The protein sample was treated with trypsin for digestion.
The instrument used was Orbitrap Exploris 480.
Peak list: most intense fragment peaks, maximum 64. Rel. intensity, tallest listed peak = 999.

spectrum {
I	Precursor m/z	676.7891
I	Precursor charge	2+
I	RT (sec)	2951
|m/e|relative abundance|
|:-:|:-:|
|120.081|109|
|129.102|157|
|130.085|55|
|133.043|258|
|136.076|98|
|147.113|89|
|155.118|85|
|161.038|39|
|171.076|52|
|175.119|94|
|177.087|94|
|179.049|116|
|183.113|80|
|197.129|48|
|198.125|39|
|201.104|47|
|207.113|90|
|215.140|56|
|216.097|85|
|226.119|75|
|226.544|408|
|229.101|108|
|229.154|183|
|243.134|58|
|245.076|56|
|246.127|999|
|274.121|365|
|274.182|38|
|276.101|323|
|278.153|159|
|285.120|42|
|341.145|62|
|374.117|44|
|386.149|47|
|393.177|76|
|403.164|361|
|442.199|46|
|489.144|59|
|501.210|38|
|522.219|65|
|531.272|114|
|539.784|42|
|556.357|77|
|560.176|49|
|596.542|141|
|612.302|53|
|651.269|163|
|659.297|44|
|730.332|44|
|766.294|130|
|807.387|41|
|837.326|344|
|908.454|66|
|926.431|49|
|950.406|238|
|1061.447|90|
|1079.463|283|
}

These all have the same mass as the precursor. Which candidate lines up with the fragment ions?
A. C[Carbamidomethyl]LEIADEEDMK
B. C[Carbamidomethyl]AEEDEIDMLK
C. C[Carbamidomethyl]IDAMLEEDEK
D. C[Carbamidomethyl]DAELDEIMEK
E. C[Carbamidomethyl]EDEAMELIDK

C[Carbamidomethyl]LEIADEEDMK (A). For the b and y ions, the match counts are 11 for A, 1 for B, 3 for C, 1 for D and 1 for E.

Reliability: confident
Peak assignments: 147.113 [y1+], 278.153 [y2+], 393.177 [y3+], 522.219 [y4+], 651.269 [y5+], 766.294 [y6+], 837.326 [y7+], 950.406 [y8+], 1079.463 [y9+], 274.121 [b2+], 403.164 [b3+], 129.102 [y1-H2O+], 130.085 [y1-NH3+], 1061.447 [y9-H2O+], 133.043 [a1+], 246.127 [a2+], 215.140 [internal-LE-CO], 243.134 [internal-LE], 245.076 [internal-DE], 374.117 [internal-DEE], 489.144 [internal-DEED]